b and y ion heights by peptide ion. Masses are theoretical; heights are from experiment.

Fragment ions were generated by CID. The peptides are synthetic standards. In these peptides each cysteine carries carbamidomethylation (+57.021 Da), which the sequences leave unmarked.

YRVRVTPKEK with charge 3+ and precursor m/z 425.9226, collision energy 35
147.113; 5% = y1+ | 251.155; 1% = y4++ | 276.155; 2% = y2+ | 288.174; 5% = b4++ | 301.679; 1% = y5++ | 320.172; 2% = b2+ | 337.708; 2% = b5++ | 351.213; 1% = y6++ | 388.232; 5% = b6++ | 404.250; 9% = y3+ |
429.264; 1% = y7++ | 436.759; 2% = b7++ | 478.798; 9% = y8++ | 500.806; 96% = b8++ | 501.303; 96% = y4+ | 556.849; 34% = y9++ | 565.327; 100% = b9++ | 575.341; 46% = b4+ | 602.351; 1% = y5+ | 701.419; 1% = y6+ |
775.457; 1% = b6+ | 872.510; 1% = b7+

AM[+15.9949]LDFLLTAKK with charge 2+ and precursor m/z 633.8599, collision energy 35
219.080; 19% = b2+ | 275.208; 5% = y2+ | 332.164; 7% = b3+ | 337.234; 1% = y6++ | 346.245; 9% = y3+ | 410.768; 1% = y7++ | 447.191; 58% = b4+ | 447.293; 58% = y4+ | 468.282; 2% = y8++ | 524.824; 14% = y9++ |
560.377; 35% = y5+ | 594.259; 10% = b5+ | 598.341; 17% = y10++ | 673.461; 28% = y6+ | 707.343; 11% = b6+ | 820.427; 76% = b7+ | 820.529; 76% = y7+ | 921.475; 6% = b8+ | 935.556; 61% = y8+ | 992.512; 7% = b9+ |
1048.640; 100% = y9+ | 1120.607; 4% = b10+ | 1195.676; 1% = y10+

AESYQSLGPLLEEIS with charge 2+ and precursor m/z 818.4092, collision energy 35
288.119; 1% = b3+ | 348.177; 2% = y3+ | 451.182; 1% = b4+ | 477.219; 4% = y4+ | 579.241; 10% = b5+ | 590.303; 3% = y5+ | 666.273; 5% = b6+ | 703.387; 1% = y6+ | 779.357; 71% = b7+ | 800.440; 28% = y7+ |
836.378; 4% = b8+ | 857.461; 100% = y8+ | 933.431; 1% = b9+ | 970.546; 7% = y9+ | 1046.515; 4% = b10+ | 1057.578; 20% = y10+ | 1159.599; 9% = b11+ | 1185.636; 3% = y11+ | 1288.642; 4% = b12+ | 1348.699; 1% = y12+ |
1417.685; 8% = b13+ | 1435.731; 1% = y13+ | 1530.769; 1% = b14+

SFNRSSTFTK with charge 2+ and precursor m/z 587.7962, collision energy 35
235.108; 4% = b2+ | 248.160; 31% = y2+ | 292.158; 1% = y5++ | 335.674; 1% = y6++ | 340.162; 1% = b6++ | 349.151; 1% = b3+ | 395.229; 18% = y3+ | 413.725; 1% = y7++ | 464.220; 2% = b8++ | 470.746; 11% = y8++ |
496.277; 14% = y4+ | 505.252; 18% = b4+ | 514.743; 11% = b9++ | 544.280; 7% = y9++ | 583.309; 2% = y5+ | 592.284; 2% = b5+ | 670.341; 16% = y6+ | 679.316; 15% = b6+ | 780.363; 35% = b7+ | 826.442; 5% = y7+ |
927.432; 100% = b8+ | 940.485; 11% = y8+ | 1028.480; 74% = b9+

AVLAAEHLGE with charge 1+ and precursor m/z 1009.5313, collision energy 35
318.166; 1% = y3+ | 355.234; 1% = b4+ | 426.271; 1% = b5+ | 455.225; 9% = y4+ | 555.314; 3% = b6+ | 584.267; 3% = y5+ | 655.305; 6% = y6+ | 692.373; 37% = b7+ | 726.342; 5% = y7+ | 805.457; 100% = b8+ |
839.426; 8% = y8+ | 862.478; 35% = b9+

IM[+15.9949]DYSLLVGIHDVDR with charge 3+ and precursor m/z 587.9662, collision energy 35
175.119; 2% = y1+ | 195.111; 1% = y3++ | 261.127; 6% = b2+ | 290.146; 1% = y2+ | 321.154; 5% = y5++ | 376.154; 4% = b3+ | 389.214; 3% = y3+ | 406.206; 6% = y7++ | 455.741; 4% = y8++ | 504.241; 8% = y4+ |
512.283; 7% = y9++ | 539.217; 3% = b4+ | 612.341; 11% = y11++ | 626.249; 1% = b5+ | 629.829; 3% = b11++ | 641.300; 11% = y5+ | 687.342; 2% = b12++ | 693.872; 15% = y12++ | 736.876; 14% = b13++ | 739.333; 3% = b6+ |
751.386; 100% = y13++ | 754.384; 3% = y6+ | 794.390; 5% = b14++ | 811.406; 13% = y7+ | 824.904; 31% = y14++ | 852.417; 3% = b7+ | 910.474; 6% = y8+ | 951.486; 1% = b8+ | 1008.507; 2% = b9+ | 1023.558; 2% = y9+ |
1121.591; 1% = b10+ | 1136.642; 1% = y10+ | 1223.674; 1% = y11+ | 1386.738; 1% = y12+

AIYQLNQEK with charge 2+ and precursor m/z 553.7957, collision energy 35
185.128; 6% = b2+ | 276.155; 5% = y2+ | 316.174; 1% = y5++ | 348.192; 7% = b3+ | 380.203; 1% = y6++ | 404.214; 5% = y3+ | 461.735; 100% = y7++ | 476.250; 7% = b4+ | 518.257; 34% = y4+ | 518.277; 34% = y8++ |
589.334; 16% = b5+ | 631.341; 26% = y5+ | 703.377; 4% = b6+ | 759.400; 23% = y6+ | 831.436; 5% = b7+ | 922.463; 45% = y7+ | 960.479; 5% = b8+ | 1035.547; 1% = y8+

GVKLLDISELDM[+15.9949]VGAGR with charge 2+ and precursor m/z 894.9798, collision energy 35
285.192; 2% = b3+ | 303.178; 3% = y3+ | 360.199; 23% = y4+ | 398.276; 21% = b4+ | 459.267; 12% = y5+ | 478.277; 1% = b9++ | 482.232; 2% = y9++ | 511.360; 28% = b5+ | 525.748; 1% = y10++ | 592.332; 1% = b11++ |
606.303; 34% = y6+ | 626.387; 47% = b6+ | 639.803; 1% = y12++ | 665.850; 1% = b12++ | 696.345; 2% = y13++ | 715.384; 2% = b13++ | 721.330; 45% = y7+ | 739.471; 46% = b7+ | 779.413; 1% = b15++ | 807.924; 4% = b16++ |
826.503; 18% = b8+ | 834.414; 29% = y8+ | 866.469; 1% = y16++ | 955.546; 14% = b9+ | 963.456; 28% = y9+ | 1050.488; 100% = y10+ | 1068.630; 24% = b10+ | 1163.573; 69% = y11+ | 1183.657; 30% = b11+ | 1278.599; 51% = y12+ |
1330.692; 7% = b12+ | 1391.683; 36% = y13+ | 1429.761; 18% = b13+ | 1486.782; 5% = b14+ | 1504.768; 15% = y14+ | 1557.819; 7% = b15+ | 1614.841; 2% = b16+ | 1632.863; 1% = y15+

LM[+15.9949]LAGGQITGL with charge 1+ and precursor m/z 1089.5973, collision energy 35
374.211; 4% = b3+ | 403.255; 2% = y4+ | 445.248; 6% = b4+ | 502.269; 4% = b5+ | 531.314; 6% = y5+ | 559.291; 4% = b6+ | 588.335; 6% = y6+ | 645.357; 20% = y7+ | 687.349; 51% = b7+ | 716.394; 25% = y8+ |
800.433; 100% = b8+ | 829.478; 45% = y9+ | 901.481; 75% = b9+ | 958.503; 43% = b10+ | 976.513; 5% = y10+

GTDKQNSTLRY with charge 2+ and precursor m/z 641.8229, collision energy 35
274.103; 1% = b3+ | 320.177; 1% = y5++ | 338.182; 19% = y2+ | 366.170; 4% = b7++ | 377.198; 1% = y6++ | 402.198; 7% = b4+ | 441.227; 2% = y7++ | 451.266; 14% = y3+ | 473.235; 1% = b9++ | 505.275; 69% = y8++ |
530.257; 24% = b5+ | 551.286; 68% = b10++ | 552.314; 16% = y4+ | 562.788; 28% = y9++ | 613.312; 7% = y10++ | 644.300; 1% = b6+ | 731.332; 3% = b7+ | 753.389; 75% = y6+ | 832.380; 3% = b8+ | 881.448; 100% = y7+ |
945.464; 6% = b9+ | 1009.543; 4% = y8+ | 1101.565; 1% = b10+ | 1124.569; 4% = y9+

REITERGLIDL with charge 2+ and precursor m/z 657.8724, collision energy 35
247.129; 1% = y2+ | 286.151; 1% = b2+ | 360.213; 1% = y3+ | 393.217; 3% = b6++ | 399.235; 1% = b3+ | 408.235; 1% = y7++ | 421.728; 1% = b7++ | 473.297; 1% = y4+ | 478.270; 2% = b8++ | 500.283; 1% = b4+ |
515.301; 1% = y9++ | 530.318; 1% = y5+ | 534.812; 7% = b9++ | 579.822; 1% = y10++ | 592.325; 100% = b10++ | 629.325; 5% = b5+ | 686.420; 3% = y6+ | 785.426; 1% = b6+ | 815.462; 1% = y7+ | 842.448; 1% = b7+ |
916.510; 1% = y8+ | 955.532; 1% = b8+ | 1029.594; 2% = y9+ | 1158.636; 2% = y10+ | 1183.643; 1% = b10+

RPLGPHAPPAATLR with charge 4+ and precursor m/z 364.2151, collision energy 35
144.605; 1% = y2++ | 175.119; 3% = y1+ | 184.126; 1% = b3++ | 195.129; 4% = y3++ | 220.131; 1% = b6+++ | 230.648; 7% = y4++ | 254.161; 1% = b2+ | 261.163; 1% = b5++ | 266.166; 2% = y5++ | 276.161; 4% = b8+++ |
288.203; 8% = y2+ | 308.512; 26% = b9+++ | 314.692; 2% = y6++ | 329.693; 10% = b6++ | 332.191; 11% = b10+++ | 344.198; 1% = y10+++ | 355.870; 26% = b11+++ | 363.205; 1% = y11+++ | 363.219; 1% = y7++ | 365.211; 17% = b7++ |
367.245; 1% = b3+ | 389.251; 22% = y3+ | 389.552; 22% = b12+++ | 398.737; 1% = y8++ | 413.738; 100% = b8++ | 424.267; 2% = b4+ | 427.247; 1% = b13+++ | 433.251; 1% = y13+++ | 460.288; 16% = y4+ | 462.264; 2% = b9++ |
467.267; 1% = y9++ | 497.783; 67% = b10++ | 521.319; 1% = b5+ | 531.325; 3% = y5+ | 533.301; 14% = b11++ | 544.304; 1% = y11++ | 583.825; 1% = b12++ | 628.378; 1% = y6+ | 640.367; 1% = b13++ | 649.372; 1% = y13++ |
658.378; 1% = b6+ | 725.430; 1% = y7+ | 729.415; 2% = b7+